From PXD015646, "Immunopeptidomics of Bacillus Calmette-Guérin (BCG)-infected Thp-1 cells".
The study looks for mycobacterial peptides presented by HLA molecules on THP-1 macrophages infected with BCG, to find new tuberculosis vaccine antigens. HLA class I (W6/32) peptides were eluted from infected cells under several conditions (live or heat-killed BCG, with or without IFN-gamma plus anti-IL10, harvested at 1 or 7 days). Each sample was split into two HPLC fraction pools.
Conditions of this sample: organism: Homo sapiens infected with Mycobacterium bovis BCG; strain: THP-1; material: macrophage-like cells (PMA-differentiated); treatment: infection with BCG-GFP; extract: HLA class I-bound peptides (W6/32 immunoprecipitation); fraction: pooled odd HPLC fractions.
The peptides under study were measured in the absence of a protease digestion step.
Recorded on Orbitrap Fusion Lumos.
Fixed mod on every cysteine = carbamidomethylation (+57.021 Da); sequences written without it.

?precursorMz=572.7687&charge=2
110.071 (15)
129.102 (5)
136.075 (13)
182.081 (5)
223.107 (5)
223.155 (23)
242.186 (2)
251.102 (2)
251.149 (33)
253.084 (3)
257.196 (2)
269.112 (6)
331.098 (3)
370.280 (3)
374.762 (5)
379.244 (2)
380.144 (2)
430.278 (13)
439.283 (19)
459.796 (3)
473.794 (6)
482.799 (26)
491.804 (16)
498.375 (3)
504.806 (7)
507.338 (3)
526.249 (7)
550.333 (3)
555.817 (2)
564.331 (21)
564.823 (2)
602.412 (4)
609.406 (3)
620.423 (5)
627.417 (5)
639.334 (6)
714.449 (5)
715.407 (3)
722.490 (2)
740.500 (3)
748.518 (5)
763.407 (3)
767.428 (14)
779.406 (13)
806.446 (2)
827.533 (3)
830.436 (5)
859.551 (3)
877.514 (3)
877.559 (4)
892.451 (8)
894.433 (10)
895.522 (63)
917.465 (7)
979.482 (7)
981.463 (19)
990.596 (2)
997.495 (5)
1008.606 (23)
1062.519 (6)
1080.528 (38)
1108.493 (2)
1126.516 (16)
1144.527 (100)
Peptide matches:
#1 YSDLRKESM[+15.9949]	90%
PTMs: oxidation on M9
Mass error: -0.2 ppm
Share of listed intensity explained: 30%
Cleavages seen: 6 of 8
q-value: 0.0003
From protein: DNA replication licensing factor MCM2 (MCM2, P49736)
Residues: 747-755
Observed mass: 1143.523 Da
Assigned peaks:
- 136.075: imm Y
- 223.107: a(2)
- 251.102: b(2)
- 253.084: y(2)
- 715.407: y(6)-CH4SO
- 763.407: b(6)
- 779.406: y(6)
- 830.436: y(7)-CH4SO
- 892.451: b(7)
- 894.433: y(7)
- 917.465: y(8)-CH4SO
- 979.482: b(8)
- 981.463: y(8)
- 1144.527: precursor
Likely interfering peptide: HLKKLKESY, 2+, precursor 573.34. Ions: y(1) 182.081, b(2) 251.149, y(2) 269.112, b(3) 379.244, b(4) 507.338, y(4) 526.249, b(5) 620.423, y(5) 639.334, b(6) 748.518, y(6) 767.428, b(7) 877.559, y(7) 895.522, y(8) 1008.606